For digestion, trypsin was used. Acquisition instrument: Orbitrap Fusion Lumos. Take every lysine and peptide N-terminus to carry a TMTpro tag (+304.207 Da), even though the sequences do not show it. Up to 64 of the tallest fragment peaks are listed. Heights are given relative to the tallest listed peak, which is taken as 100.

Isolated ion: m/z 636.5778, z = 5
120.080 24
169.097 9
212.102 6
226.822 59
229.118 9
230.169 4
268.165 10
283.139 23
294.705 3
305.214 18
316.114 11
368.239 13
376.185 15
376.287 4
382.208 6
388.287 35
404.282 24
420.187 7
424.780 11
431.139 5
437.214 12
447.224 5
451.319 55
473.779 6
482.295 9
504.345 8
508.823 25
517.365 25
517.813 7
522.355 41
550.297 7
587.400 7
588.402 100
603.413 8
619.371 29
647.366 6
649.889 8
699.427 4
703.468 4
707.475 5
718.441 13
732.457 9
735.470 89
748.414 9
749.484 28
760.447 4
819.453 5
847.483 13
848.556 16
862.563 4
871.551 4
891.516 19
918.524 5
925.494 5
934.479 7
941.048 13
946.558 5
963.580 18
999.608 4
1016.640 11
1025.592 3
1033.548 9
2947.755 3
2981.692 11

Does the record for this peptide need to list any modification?
No modification to report.

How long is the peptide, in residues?
Residues: 22.

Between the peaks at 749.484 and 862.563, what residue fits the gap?
Gap: 113.079 | Match: leucine or isoleucine (L/I) | Residue mass: 113.084

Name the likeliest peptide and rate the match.
- VLAFLDAEDAKVPANPGILNAK | 0.99

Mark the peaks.
imm. F	120.08
PA internal	169.10
NP internal	212.10
LD internal	229.12
VPA internal	268.17
PAN internal	283.14
whole tag	305.21
DAE internal	316.11
FLD internal	376.19
a1	376.29
VPAN internal	382.21
b1	404.28
DAED internal	431.14
PANPG internal	437.21
AFLD internal	447.22
y1	451.32
y2-H2O	504.35
y7²⁺	508.82
b2	517.37
y2	522.36
PANPGI internal	550.30
b3	588.40
AKV internal	603.41
y3-NH3	619.37
y10²⁺	649.89
y11²⁺	699.43
a4	707.48
DAKV internal	718.44
y4-NH3	732.46
b4	735.47
EDAK internal	748.41
y4	749.48
b5	848.56
y5	862.56
b11²⁺	891.52
b12²⁺	941.05
b6	963.58
y7-NH3	999.61
y7	1016.64

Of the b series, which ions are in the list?
b1, b2, b3, b4, b5, b6, b11 and b12.